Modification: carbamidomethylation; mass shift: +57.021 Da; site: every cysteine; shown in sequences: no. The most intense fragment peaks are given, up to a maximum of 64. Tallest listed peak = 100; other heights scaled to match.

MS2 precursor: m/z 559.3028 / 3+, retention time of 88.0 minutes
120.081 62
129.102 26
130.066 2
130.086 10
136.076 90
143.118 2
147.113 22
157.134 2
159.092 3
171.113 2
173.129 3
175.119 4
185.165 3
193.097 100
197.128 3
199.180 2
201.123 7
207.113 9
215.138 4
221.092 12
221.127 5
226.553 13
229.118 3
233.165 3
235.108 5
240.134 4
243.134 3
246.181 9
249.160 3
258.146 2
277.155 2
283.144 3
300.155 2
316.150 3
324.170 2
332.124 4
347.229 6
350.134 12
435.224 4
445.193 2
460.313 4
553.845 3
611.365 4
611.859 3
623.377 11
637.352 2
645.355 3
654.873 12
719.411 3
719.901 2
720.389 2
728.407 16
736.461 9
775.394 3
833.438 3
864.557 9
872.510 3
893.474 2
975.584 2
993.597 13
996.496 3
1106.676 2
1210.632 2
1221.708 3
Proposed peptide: GYFSDIEKIYLTVK
Certainty: confident
Chemical formula: C80H122N16O23 | Precursor mass error: -0.2 ppm | Bond coverage: 12 of 13 | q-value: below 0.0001 | Protein: GLUG motif-containing protein (Ferpe_1998, H9UEV3) | Position in protein: 52-65 | Taxon: Fervidobacterium pennivorans | Peptide ends: one end was not made by the enzyme | Residues the ladder does not order: G1-Y2
Peaks accounted for:
147.113  y1
246.181  y2
347.229  y3
460.313  y4
623.377  y5
736.461  y6
864.557  y7
993.597  y8
1106.676  y9
553.845  y9^2
1221.708  y10
654.873  y11^2
728.407  y12^2
221.092  b2
129.102  y1-H2O
130.086  y1-NH3
975.584  y8-H2O
719.901  y12-NH3^2
193.097  a2
173.129  TV-CO internal
197.128  LT-H2O internal
201.123  TV internal
207.113  FS-CO internal
215.138  LT internal
229.118  DI internal
235.108  FS internal
240.134  EK-H2O internal
243.134  IE internal
249.160  IY-CO internal
258.146  EK internal
277.155  IY internal
316.150  SDI internal
332.124  FSD-H2O internal
350.134  FSD internal
445.193  SDIE internal
120.081  immonium F
136.076  immonium Y

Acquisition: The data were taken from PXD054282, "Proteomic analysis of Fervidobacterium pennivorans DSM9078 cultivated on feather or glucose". Material from Fervidobacterium pennivorans DSM 9078 was analysed. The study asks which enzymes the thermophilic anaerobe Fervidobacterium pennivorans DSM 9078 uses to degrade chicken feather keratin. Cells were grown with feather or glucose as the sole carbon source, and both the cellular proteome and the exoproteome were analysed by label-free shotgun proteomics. The digesting enzyme was trypsin. Measurements were performed with Orbitrap Exploris 480 as the instrument.